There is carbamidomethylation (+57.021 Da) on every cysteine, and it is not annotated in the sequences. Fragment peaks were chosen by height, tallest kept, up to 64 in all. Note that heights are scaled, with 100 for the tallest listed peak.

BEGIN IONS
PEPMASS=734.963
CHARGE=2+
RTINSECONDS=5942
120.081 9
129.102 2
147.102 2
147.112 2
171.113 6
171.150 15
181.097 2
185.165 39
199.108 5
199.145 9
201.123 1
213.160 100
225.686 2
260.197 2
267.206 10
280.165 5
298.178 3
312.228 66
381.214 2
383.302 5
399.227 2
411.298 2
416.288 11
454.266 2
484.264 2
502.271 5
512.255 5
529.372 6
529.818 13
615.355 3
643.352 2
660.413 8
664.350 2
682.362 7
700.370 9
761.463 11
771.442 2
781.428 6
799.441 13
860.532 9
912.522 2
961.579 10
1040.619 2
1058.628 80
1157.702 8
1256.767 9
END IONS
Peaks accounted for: y1 +K (147.112); y2 +I (260.197); y4 +GV (416.288); y5 +L (529.372); y6 +M (660.413); y7 +T (761.463); y8 +V (860.532); y9 +T (961.579); y10 +P (1058.628); y10^2+ (529.818); y11 +V (1157.702); y12 +V (1256.767); b2 +LV (213.160); b3 +V (312.228); b4 +V (411.298); y1-H2O (129.102); y10-H2O (1040.619); a2 (185.165); a4 (383.302); internal-LG (171.113); internal-VV-CO (171.150); internal-PT-H2O (181.097); internal-PT (199.108); internal-VV (199.145); internal-TV (201.123); internal-VPT-H2O (280.165); internal-VPT (298.178); internal-PTVT (399.227); internal-PTVTML (643.352)
Candidates, best first:
#1 LVVVPTVTMLGVIK | very strong, 99%
Modifications: none
Molecular formula: C69H125N15O17S
Explained intensity: 84%
Bond coverage: 11 of 13
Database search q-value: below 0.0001
Protein: V-type proton ATPase subunit D (LOC101246756, A0A3Q7F0I2)
Measured neutral mass: 1467.911 Da
Order taken from the database: L1-V2, G11-V12

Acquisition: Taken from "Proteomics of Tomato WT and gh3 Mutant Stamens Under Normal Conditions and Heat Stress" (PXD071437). Organism of origin: Solanum lycopersicum. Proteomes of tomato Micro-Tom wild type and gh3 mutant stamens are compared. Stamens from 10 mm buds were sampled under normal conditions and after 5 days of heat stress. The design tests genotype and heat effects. Enzyme used for proteolysis: trypsin. Source instrument: Q Exactive.